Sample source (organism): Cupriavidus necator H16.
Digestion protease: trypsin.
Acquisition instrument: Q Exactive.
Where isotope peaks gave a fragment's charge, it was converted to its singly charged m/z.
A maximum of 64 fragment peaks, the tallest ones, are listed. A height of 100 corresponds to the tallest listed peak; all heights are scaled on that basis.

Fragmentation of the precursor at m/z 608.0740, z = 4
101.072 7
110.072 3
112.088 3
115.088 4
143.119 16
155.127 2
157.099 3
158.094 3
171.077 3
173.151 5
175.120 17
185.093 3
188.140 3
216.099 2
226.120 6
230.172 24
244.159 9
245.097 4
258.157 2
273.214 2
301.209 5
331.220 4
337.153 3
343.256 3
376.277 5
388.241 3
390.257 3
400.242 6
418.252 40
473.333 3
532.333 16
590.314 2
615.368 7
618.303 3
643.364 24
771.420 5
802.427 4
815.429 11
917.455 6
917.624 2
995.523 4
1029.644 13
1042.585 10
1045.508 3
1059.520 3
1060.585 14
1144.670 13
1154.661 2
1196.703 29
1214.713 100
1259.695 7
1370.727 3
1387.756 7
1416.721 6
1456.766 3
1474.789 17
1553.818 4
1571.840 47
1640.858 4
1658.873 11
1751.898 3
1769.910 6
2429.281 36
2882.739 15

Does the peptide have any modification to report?
Affirmative: a TMT 6/10/11-plex tag on the N-terminus and a TMT 6/10/11-plex tag on K13.

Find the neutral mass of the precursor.
Evaluating 4 × (m/z − 1.00728) gives 2428.267 Da.

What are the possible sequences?
(tmt)-TSPQQSPSQDDLK(tmt)QQQR
Certainty: confident

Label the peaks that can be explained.
175.120 is y1, 1029.644 is y6, 1144.670 is y7, 1259.695 is y8, 1387.756 is y9, 1474.789 is y10, 1571.840 is y11, 1658.873 is y12, 331.220 is b1, 418.252 is b2, 643.364 is b4, 771.420 is b5, 158.094 is y1-NH3, 1370.727 is y9-NH3, 1456.766 is y10-H2O, 1553.818 is y11-H2O, 1640.858 is y12-H2O, 1769.910 is y13-NH3, 400.242 is b2-H2O, 390.257 is a2, 615.368 is a4, 2429.281 is p, 101.072 is Imm-Q, 112.088 is Imm-R-NH3, 230.172 is cleaved tag

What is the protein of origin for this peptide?
Malic enzyme (NAD-binding) (maeA, Q0K6Z3), residues 2 to 18.

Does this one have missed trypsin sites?
1 altogether: after K13.

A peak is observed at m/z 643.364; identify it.
The peak at m/z 643.364 is assigned to b4, which represents the first 4 residues (TSPQ), charge 1+.